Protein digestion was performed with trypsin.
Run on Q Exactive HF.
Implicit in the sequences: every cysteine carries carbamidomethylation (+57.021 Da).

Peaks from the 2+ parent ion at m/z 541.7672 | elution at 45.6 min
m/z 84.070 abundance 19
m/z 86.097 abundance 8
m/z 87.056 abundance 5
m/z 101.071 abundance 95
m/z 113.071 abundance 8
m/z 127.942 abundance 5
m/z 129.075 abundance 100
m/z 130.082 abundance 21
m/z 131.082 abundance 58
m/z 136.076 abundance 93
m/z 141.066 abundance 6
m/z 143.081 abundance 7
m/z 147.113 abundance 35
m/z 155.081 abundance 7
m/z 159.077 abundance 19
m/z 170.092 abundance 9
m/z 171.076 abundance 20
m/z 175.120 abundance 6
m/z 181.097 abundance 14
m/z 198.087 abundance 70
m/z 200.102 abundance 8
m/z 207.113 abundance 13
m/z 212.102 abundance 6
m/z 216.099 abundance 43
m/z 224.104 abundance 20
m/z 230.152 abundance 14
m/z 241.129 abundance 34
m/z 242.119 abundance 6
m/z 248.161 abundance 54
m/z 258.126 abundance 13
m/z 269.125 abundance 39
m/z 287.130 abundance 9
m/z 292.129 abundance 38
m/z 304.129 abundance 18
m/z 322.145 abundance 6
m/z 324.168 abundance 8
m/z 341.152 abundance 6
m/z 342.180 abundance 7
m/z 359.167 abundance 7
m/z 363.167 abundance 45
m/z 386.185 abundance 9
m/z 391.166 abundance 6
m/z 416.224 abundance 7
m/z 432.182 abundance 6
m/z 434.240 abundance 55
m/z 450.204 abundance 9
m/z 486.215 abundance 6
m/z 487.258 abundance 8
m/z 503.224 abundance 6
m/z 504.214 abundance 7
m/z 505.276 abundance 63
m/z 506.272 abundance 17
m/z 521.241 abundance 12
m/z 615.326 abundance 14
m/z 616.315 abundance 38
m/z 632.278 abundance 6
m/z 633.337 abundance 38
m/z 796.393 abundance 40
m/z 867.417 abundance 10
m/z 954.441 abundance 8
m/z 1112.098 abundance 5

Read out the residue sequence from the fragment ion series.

The precursor has m/z 541.7672 and charge 2+, which gives a neutral mass of 1081.520 Da.

y series, C-terminal residue first, counted from water plus a proton (19.018):
y1 147.113: +128.095 = K
y2 248.161: +101.048 = T
y3 434.240: +186.079 = W
y4 505.276: +71.036 = A
y5 633.337: +128.061 = Q
y6 796.393: +163.056 = Y
Last y ion to MH+: 286.13 = unidentified residues

The b-ion series, read from the N-terminus, with a start of 1.007 (one proton):
b? 216.099: +215.092 = tentatively N + T, or Q + S, order unknown
b? 287.130: +71.031 = A
b? 450.204: +163.074 = Y

Together the steps give {215.092}AYQAWTK, with each open stretch written as its mass.

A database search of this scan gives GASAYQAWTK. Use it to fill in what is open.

GAS accounts for the 215.092 gap (calc. 215.091).
Calculated mass 1081.519 Da; observed 1081.520 Da.

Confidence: 99%
Labelled peaks: a2 = 101.071, imm(Y) = 136.076, b3-H2O = 198.087, y4 = 505.276, internal AS-CO = 131.082, y3 = 434.240, y2 = 248.161, internal AYQ = 363.167, b3 = 216.099, y6 = 796.393, b4-H2O = 269.125, y5 = 633.337, internal YQ = 292.129, y5-NH3 = 616.315, y1 = 147.113, internal AS = 159.077, y2-H2O = 230.152, y5-H2O = 615.326, internal AW = 258.126, internal QAW = 386.185, b4 = 287.130, b5 = 450.204, internal QA = 200.102, y3-H2O = 416.224, b5-H2O = 432.182, internal AS-H2O = 141.066, b7-NH3 = 632.278